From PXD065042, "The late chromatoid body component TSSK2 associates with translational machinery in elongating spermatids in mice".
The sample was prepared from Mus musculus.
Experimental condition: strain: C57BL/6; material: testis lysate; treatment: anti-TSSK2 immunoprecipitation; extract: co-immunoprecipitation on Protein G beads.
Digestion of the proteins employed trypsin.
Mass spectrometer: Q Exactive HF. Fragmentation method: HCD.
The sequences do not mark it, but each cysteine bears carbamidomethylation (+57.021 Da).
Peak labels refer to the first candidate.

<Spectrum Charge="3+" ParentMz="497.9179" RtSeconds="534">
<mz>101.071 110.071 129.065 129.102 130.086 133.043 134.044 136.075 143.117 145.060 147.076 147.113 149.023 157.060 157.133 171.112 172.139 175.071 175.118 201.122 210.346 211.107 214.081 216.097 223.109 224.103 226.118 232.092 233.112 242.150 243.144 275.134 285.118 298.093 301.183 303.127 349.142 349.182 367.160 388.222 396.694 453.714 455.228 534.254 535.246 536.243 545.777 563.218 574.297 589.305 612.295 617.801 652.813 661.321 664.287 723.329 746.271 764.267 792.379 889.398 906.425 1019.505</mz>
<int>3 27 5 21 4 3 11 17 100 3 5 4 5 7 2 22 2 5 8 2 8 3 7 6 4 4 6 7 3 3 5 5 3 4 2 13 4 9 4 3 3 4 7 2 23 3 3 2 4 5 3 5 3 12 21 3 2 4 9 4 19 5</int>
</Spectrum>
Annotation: y1 +R 175.12, y3 +SS 349.18, y5 +GE 535.25, y6 +E 664.29, y7 +K 792.38, y7 2+ 396.69, y8 +N 906.43, y8 2+ 453.71, y9 +I 1019.51, y10 2+ +A 545.78, y12 2+ +SG 617.80, y13 2+ +S 661.32, b2 +GL 171.11, y8-NH3 889.40, y13-NH3 2+ 652.81, b6-H2O 455.23, a2 143.12, int(GA-CO) 101.07, int(GA) 129.07, int(SG) 145.06, int(SS-CO) 147.08, int(SS-H2O) 157.06, int(SS) 175.07, int(LS) 201.12, int(SSG-H2O) 214.08, int(SGA) 216.10, int(SSG) 232.09, int(GAI) 242.15, int(NK) 243.14, int(SSGA) 303.13
Candidate: GLSSGAINKEGESSR
Probability: 0.99
Mods: none; Error: -0.4 ppm; Explained intensity: 65%; Source protein: Testis-specific serine/threonine-protein kinase 1 (Tssk1b, Q61241); Residues: 278-292; Taxon: Mus musculus; Neutral mass: 1490.732 Da